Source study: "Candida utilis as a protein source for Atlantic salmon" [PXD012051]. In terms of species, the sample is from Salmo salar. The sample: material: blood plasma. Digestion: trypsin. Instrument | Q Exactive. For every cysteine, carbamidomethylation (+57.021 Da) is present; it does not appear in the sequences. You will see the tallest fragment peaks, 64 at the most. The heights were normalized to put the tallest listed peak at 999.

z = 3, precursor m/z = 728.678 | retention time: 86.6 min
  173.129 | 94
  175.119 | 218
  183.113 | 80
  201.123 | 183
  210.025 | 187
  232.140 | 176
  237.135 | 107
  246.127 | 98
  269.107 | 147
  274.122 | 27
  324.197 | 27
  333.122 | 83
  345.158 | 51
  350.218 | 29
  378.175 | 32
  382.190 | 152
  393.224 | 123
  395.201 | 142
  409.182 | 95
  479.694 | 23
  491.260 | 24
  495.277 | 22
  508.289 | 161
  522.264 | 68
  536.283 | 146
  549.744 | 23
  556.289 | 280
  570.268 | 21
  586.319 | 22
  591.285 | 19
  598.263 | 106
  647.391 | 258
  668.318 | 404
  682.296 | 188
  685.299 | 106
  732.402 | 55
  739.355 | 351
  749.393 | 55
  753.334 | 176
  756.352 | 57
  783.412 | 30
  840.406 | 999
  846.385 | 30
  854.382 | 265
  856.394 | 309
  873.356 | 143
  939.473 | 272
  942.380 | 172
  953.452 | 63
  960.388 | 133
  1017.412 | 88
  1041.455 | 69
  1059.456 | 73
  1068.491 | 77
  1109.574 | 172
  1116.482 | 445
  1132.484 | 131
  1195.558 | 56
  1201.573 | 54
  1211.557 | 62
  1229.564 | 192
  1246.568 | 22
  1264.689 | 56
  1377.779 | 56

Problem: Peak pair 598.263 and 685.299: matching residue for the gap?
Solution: Delta = 87.036; match: serine (S) (residue mass 87.032).

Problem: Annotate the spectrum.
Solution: a2 (173.129), y1 (175.119), b2-H2O (183.113), b2 (201.123), y2 (232.140), internal CL-CO (246.127), internal CL (274.122), internal TAC (333.122), internal ACL (345.158), y3-NH3 (378.175), y3 (395.201), b9-H2O++ (479.694), y4-NH3 (491.260), y4 (508.289), a5 (570.268), b5 (598.263), y5 (668.318), b6 (685.299), y6 (739.355), y7 (840.406), y8 (939.473), y10 (1109.574), b11 (1132.484)

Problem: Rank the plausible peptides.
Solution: {"VTMEHSGM[Oxidation]SVGLVTACLYGR": "confident"}

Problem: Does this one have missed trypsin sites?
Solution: Zero missed sites.